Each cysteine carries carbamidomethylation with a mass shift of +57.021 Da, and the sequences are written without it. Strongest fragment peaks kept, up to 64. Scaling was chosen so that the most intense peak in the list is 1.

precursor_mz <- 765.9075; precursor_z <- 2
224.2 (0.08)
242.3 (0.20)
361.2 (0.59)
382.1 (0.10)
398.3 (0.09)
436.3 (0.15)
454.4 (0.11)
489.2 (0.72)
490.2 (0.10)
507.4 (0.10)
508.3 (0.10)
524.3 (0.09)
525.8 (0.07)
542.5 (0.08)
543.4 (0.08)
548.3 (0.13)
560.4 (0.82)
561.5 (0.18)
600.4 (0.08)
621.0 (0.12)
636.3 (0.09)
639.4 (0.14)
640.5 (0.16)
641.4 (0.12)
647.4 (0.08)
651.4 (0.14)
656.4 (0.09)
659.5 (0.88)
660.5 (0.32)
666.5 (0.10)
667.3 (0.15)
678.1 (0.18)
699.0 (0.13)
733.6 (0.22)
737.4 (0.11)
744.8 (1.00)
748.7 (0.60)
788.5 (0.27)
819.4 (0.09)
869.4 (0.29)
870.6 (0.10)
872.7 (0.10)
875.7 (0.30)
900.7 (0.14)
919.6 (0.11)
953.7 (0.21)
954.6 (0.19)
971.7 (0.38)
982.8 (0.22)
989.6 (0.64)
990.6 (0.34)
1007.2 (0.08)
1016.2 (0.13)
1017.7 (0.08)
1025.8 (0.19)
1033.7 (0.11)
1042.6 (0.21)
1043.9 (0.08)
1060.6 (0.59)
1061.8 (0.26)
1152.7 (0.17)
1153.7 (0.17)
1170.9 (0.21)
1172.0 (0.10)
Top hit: VLSK[Carbamyl]ANSEVAQWR, 80%; or [Carbamyl]-VLSKANSEVAQWR, 10%
Too few site-determining ions to place the modification firmly.
Measured neutral mass: 1529.800 Da
Matched peaks under the best match: y2 +WR at 361.2, y3 +Q at 489.2, y4 +A at 560.4, y5 +V at 659.5, y6 +E at 788.5, y7 +S at 875.7, y8 +N at 989.6, y9 +A at 1060.6, b5 at 542.5, b6 +N at 656.4, b8 +SE at 872.7, b9 +V at 971.7, b10 +A at 1042.6, b4-NH3 at 454.4, b5-H2O at 524.3, b6-NH3 at 639.4, b9-H2O at 953.7, b11-H2O at 1152.7, y3 iso1 at 490.2, y4 iso1 at 561.5, y5 iso1 at 660.5, y8 iso1 at 990.6

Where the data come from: Source organism: Mus musculus. The proteins had been digested by trypsin. Data were collected with CID fragmentation on LTQ Orbitrap Elite. Low-resolution MS/MS; allow 0.5 m/z on fragment masses.